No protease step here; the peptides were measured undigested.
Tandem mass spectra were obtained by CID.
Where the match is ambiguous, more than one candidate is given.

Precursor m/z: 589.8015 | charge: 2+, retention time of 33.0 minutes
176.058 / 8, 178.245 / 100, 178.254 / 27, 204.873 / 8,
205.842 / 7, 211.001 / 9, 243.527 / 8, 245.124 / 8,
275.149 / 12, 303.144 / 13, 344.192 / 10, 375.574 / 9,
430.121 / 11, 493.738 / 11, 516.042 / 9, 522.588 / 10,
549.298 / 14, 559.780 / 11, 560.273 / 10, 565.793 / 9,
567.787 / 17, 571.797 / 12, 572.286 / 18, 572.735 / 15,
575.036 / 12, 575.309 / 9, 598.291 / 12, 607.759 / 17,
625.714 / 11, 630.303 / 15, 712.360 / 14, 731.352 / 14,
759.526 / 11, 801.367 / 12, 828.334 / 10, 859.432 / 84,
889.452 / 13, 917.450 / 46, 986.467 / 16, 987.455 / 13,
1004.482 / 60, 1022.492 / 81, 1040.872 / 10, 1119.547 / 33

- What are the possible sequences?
  RYFYTSVSR, probability 99%

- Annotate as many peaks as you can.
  {"y2-NH3": 245.124, "b2-NH3": 303.144, "y3-NH3": 344.192, "b8-H2O++": 493.738, "y5": 549.298, "b4": 630.303, "y6": 712.360, "b5": 731.352, "y7": 859.432, "a7": 889.452, "b7": 917.450, "b8-H2O": 986.467, "b8-NH3": 987.455, "b8": 1004.482, "y8": 1022.492}

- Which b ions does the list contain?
  b4, b5, b7 and b8.

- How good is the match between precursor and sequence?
  A theoretical m/z of 589.8013 puts the error at +0.4 ppm.